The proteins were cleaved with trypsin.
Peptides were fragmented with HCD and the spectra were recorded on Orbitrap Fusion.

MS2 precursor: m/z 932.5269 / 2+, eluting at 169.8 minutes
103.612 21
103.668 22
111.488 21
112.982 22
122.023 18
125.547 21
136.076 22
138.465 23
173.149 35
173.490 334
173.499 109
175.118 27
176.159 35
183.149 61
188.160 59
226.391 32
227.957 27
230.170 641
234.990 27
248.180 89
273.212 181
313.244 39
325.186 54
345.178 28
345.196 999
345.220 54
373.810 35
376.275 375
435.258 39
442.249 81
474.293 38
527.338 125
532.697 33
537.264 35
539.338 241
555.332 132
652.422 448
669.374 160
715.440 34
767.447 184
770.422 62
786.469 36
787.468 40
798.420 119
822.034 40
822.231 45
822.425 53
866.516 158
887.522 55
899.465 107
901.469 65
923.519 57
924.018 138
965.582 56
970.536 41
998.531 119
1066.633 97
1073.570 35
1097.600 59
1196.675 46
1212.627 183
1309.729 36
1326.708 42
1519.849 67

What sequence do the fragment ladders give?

Precursor: m/z 932.5269; charge: 2+; neutral mass: 1863.039 Da.

With water plus a proton (19.018) as the starting point, the y ladder from the C-terminus reads:
y1 376.275: +357.257 = K(+229.16)
y2 539.338: +163.063 = Y
y3 652.422: +113.084 = L/I
y4 767.447: +115.025 = D
y5 866.516: +99.069 = V
y6 965.582: +99.066 = V
y7 1066.633: +101.051 = T
y? 1519.849: +453.216 = a gap, not read here
Spacing between the final y ion and MH+: 344.20 = D with the terminal +229.16

For the b series, read from the N-terminus and start from a proton (1.007):
b1 345.196: +344.189 = D with the terminal +229.16
b2 442.249: +97.053 = P
b3 555.332: +113.083 = L/I
b4 669.374: +114.042 = N
b5 798.420: +129.046 = E
b6 899.465: +101.045 = T
b7 998.531: +99.066 = V
b8 1097.600: +99.069 = V
b9 1212.627: +115.027 = D
Remainder from the last b ion to MH+ minus water: 633.41 = a gap, not read here

The matching sequence is [+229.1629]-DPLNETVVDLYK[+229.1629], which has a calculated mass of 1863.040 Da. The masses do not tell L from I, so that choice is not read from the ladders.

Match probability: 99%
Peak labels:
| m/z | ion |
|---|---|
| 136.08 | imm. Y |
| 230.17 | cleaved tag |
| 325.19 | int. PLN |
| 345.20 | b1 |
| 376.28 | y1 |
| 442.25 | b2 |
| 474.29 | y6-18^2+ |
| 527.34 | a3 |
| 539.34 | y2 |
| 555.33 | b3 |
| 652.42 | y3 |
| 669.37 | b4 |
| 767.45 | y4 |
| 770.42 | a5 |
| 798.42 | b5 |
| 866.52 | y5 |
| 899.47 | b6 |
| 923.52 | prec-18^2+ |
| 924.02 | prec-17^2+ |
| 965.58 | y6 |
| 970.54 | a7 |
| 998.53 | b7 |
| 1066.63 | y7 |
| 1097.60 | b8 |
| 1212.63 | b9 |
| 1519.85 | y11 |